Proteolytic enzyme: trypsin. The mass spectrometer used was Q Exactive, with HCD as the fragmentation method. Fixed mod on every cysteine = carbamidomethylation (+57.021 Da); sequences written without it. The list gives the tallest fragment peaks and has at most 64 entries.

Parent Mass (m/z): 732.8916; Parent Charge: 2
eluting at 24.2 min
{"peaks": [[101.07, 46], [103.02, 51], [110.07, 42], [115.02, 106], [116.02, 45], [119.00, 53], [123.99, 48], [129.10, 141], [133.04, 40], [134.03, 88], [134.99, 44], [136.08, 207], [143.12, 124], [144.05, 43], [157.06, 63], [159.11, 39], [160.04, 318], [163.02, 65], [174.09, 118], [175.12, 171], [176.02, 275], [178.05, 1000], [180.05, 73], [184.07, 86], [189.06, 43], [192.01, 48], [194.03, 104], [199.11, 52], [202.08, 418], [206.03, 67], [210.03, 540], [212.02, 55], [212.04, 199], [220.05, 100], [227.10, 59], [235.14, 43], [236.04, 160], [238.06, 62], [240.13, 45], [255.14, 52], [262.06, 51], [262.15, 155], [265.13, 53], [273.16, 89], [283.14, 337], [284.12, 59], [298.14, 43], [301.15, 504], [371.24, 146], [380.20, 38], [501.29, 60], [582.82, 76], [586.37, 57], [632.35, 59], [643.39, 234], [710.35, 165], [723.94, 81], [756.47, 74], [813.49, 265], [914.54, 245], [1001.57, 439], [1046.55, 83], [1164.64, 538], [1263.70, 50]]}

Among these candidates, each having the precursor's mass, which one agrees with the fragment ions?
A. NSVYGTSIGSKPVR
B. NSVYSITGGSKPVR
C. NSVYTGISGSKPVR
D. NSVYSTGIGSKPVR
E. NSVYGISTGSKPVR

D

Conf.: 99%
Identified fragments: 175.12 y1, 371.24 y3, 586.37 y5, 643.39 y6, 756.47 y7, 813.49 y8, 914.54 y9, 1001.57 y10, 501.29 y10^2, 1164.64 y11, 582.82 y11^2, 1263.70 y12, 632.35 y12^2, 202.08 b2, 301.15 b3, 184.07 b2-H2O, 283.14 b3-H2O, 284.12 b3-NH3, 174.09 a2, 273.16 a3, 136.08 immonium Y